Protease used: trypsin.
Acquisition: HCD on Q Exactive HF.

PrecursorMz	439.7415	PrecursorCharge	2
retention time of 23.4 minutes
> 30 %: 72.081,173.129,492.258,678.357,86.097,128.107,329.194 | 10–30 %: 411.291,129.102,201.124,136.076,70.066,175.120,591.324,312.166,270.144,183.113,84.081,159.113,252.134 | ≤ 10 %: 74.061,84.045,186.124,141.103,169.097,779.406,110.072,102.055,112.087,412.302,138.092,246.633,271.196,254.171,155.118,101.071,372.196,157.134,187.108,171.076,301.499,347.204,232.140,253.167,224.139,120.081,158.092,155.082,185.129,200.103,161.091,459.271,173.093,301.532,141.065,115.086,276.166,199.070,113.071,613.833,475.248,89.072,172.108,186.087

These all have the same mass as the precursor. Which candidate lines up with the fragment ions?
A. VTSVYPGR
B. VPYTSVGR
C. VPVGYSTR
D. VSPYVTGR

(A)

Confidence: 0.99
Marked peaks: imm V 72.081, a2 173.129, y4 492.258, y6 678.357, y3 329.194, b2 201.124, imm Y 136.076, imm P 70.066, y1 175.120, y5 591.324, y3-NH3 312.166, b3-H2O 270.144, b2-H2O 183.113, internal-SV-CO 159.113, imm T 74.061, internal-SV-H2O 169.097, y7 779.406, imm R-NH3 112.087, y4++ 246.633, internal-SV 187.108, y2 232.140, y1-NH3 158.092, internal-PG 155.082